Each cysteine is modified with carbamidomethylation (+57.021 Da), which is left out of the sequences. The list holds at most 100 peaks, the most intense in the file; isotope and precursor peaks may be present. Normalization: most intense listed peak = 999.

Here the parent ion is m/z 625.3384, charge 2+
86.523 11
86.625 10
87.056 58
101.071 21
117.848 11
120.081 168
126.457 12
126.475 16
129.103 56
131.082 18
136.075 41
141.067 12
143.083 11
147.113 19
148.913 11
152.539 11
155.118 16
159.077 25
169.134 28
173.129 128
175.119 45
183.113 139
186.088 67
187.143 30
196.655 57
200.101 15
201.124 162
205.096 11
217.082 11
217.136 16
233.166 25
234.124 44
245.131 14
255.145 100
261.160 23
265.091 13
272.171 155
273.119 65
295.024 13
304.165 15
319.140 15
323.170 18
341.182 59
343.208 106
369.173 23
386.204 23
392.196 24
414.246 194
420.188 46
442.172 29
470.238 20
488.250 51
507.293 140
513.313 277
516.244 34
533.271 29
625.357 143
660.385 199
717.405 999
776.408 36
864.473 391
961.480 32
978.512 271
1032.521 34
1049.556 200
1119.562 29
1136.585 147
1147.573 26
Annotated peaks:
m/z 87.056: immonium N
m/z 120.081: immonium F
m/z 131.082: internal SA-CO
m/z 141.067: internal SA-H2O
m/z 143.083: internal AA
m/z 159.077: internal SA
m/z 173.129: a(2)
m/z 175.119: y(1)
m/z 183.113: b(2)-H2O
m/z 186.088: internal AN
m/z 201.124: b(2)
m/z 205.096: internal FG
m/z 255.145: y(2)-NH3
m/z 272.171: y(2)
m/z 273.119: internal SAN
m/z 304.165: internal GFV
m/z 319.140: internal NFG
m/z 343.208: y(3)
m/z 369.173: b(4)-NH3
m/z 386.204: b(4)
m/z 414.246: y(4)
m/z 420.188: internal SANF
m/z 513.313: y(5)
m/z 516.244: b(5)-NH3
m/z 533.271: b(5)
m/z 660.385: y(6)
m/z 717.405: y(7)
m/z 864.473: y(8)
m/z 961.480: b(10)-NH3
m/z 978.512: b(10)
m/z 1032.521: y(10)-NH3
m/z 1049.556: y(10)
m/z 1119.562: y(11)-NH3
m/z 1136.585: y(11)
Best candidate: LSANFGFVAAPR, 99%
PTMs: none
Chemical formula: C58H88N16O15
Precursor mass error: +0.6 ppm
Cleavages seen: 10 of 11
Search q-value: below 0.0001
From protein: 3'(2'),5'-bisphosphate nucleotidase (SMACR_04112, A0A8S8ZIN2)
Protein positions: 356-367

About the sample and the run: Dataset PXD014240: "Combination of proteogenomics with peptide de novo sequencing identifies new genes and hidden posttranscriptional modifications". The sample was obtained from Sordaria macrospora. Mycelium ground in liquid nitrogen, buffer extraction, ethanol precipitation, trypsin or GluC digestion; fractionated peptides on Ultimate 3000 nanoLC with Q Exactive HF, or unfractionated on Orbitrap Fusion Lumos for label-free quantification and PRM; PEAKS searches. Experimental condition: strain: R19027 (wild type); genotype: wild type; genome: PRJNA391581; material: mycelium; time: 7 days; medium: BMM liquid medium; method: trypsin digestion, pH 8. The proteins had been digested by trypsin.